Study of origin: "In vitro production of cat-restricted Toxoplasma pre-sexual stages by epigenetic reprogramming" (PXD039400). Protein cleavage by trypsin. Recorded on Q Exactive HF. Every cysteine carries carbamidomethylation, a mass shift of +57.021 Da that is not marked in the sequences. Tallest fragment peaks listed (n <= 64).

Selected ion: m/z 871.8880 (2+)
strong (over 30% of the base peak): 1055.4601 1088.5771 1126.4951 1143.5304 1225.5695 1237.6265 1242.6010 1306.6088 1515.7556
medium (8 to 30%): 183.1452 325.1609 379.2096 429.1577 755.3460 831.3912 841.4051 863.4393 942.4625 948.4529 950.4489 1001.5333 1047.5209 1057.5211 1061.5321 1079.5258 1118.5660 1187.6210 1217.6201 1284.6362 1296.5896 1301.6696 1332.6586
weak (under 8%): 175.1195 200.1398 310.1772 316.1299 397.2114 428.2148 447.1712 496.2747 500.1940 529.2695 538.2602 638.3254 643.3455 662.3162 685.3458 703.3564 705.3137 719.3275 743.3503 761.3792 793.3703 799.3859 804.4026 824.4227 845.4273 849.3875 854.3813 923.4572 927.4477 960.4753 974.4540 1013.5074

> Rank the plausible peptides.
EWMAVAGQDNFDGFR
Probability: 99%

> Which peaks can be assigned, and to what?
175.1195 -> y(1)+, 379.2096 -> y(3)+, 755.3460 -> y(6)+, 1055.4601 -> y(9)+, 1126.4951 -> y(10)+, 1225.5695 -> y(11)+, 1296.5896 -> y(12)+, 316.1299 -> b(2)+, 447.1712 -> b(3)+, 705.3137 -> y(13)-H2O++, 429.1577 -> b(3)-H2O+, 500.1940 -> b(4)-H2O+

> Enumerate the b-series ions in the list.
b2 and b3.

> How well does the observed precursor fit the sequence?
With a calculated m/z of 871.8832, the error comes to +5.5 ppm.

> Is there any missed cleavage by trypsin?
Zero.

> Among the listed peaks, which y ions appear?
y1, y3, y6, y9, y10, y11 and y12.